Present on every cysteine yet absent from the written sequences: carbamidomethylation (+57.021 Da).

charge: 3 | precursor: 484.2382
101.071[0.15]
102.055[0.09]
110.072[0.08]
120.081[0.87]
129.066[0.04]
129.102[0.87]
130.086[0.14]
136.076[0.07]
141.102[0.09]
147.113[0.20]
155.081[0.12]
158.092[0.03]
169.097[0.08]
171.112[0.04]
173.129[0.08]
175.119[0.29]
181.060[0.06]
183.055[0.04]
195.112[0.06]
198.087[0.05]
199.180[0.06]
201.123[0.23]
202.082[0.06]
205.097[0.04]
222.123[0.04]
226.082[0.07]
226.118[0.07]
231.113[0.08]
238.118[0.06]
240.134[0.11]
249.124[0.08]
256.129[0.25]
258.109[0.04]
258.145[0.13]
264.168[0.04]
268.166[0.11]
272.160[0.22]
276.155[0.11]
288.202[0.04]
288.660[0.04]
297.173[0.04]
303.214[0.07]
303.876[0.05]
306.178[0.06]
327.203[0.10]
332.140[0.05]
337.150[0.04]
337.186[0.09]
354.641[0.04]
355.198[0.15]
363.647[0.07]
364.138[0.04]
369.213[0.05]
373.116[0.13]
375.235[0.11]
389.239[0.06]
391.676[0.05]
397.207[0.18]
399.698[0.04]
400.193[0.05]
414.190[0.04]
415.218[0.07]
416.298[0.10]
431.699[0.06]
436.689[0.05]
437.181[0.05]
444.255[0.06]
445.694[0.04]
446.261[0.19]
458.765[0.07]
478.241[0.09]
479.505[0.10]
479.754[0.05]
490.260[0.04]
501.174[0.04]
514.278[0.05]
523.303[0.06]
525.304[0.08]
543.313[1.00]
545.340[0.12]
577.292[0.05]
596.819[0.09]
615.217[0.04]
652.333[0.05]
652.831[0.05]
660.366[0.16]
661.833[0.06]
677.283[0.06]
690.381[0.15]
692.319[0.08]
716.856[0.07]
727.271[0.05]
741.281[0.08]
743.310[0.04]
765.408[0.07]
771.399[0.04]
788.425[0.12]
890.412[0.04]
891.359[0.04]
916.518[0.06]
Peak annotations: 101.071 [a1+]; 102.055 [E immonium]; 120.081 [F immonium]; 129.102 [y1-H2O+]; 130.086 [y1-NH3+]; 147.113 [y1+]; 226.082 [b2-NH3+]; 258.145 [y2-H2O+]; 268.166 [int(PGL)]; 272.160 [y5++]; 276.155 [y2+]; 373.116 [b3-NH3+]; 389.239 [y3+]; 397.207 [int(PGLE)]; 445.694 [b7-H2O++]; 446.261 [y4+]; 501.174 [b4-H2O+]; 525.304 [y5-H2O+]; 543.313 [y5+]; 615.217 [b5-H2O+]; 690.381 [y6+]; 743.310 [b6-H2O+]; 891.359 [b7-NH3+]
Peptide call: QNM(ox)ENKFPGLEK, probability 0.99
Modifications: oxidation on M3; Formula: C62H99N17O21S; Mass error: +0.4 ppm; Bonds covered: 6 of 11; Protein match: Inositol polyphosphate 1-phosphatase (INPP1, P49441); Organism: Homo sapiens; Observed mass: 1449.693 Da

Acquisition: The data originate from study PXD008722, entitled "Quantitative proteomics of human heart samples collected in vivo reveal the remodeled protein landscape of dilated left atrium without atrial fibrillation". Origin (species): Homo sapiens. Conditions of this sample: material: right atrium biopsy; clinical group: mitral valve regurgitation; fraction: 6. Cleavage enzyme: trypsin. Measured on Q Exactive (HCD).